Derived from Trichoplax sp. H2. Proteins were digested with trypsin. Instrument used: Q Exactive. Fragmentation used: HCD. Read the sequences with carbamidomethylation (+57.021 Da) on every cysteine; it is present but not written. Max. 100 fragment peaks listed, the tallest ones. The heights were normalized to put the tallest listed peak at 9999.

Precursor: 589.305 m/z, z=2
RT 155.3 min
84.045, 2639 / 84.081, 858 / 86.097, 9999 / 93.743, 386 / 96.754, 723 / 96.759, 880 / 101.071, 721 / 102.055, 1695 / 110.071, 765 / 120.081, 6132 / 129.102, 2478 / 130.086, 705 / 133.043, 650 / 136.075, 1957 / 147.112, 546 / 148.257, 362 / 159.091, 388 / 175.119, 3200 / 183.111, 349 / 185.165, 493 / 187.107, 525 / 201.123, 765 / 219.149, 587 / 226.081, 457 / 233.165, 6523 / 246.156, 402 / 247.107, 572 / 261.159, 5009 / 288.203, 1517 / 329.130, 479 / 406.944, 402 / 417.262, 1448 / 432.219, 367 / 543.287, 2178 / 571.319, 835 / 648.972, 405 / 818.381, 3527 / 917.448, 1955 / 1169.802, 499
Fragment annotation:
175.119: y1 +R
288.203: y2 +I
571.319: y5 +GPE
818.381: y7 +SC
917.448: y8 +V
261.159: b2 +IF
233.165: a2
187.107: int VS
84.045: immonium E-H2O
86.097: immonium L/I
102.055: immonium E
120.081: immonium F
133.043: immonium C(cam)
Top hit: IFVSCGPEIR
Confidence in the match: 98%
Lower-ranked matches: none
Molecular formula: C52H84N14O15S | Calculated mass: 1176.5961 Da | Explained intensity: 69% | Bonds covered: 5 of 9 | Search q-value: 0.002 | From protein: Bardet-Biedl syndrome 7 protein homolog (TRIADDRAFT_25051, B3RXC9) | Position in protein: 82-91 | Neutral mass: 1176.595 Da | Stretches of unproven order: I1-F2, S4-C5, G6-E8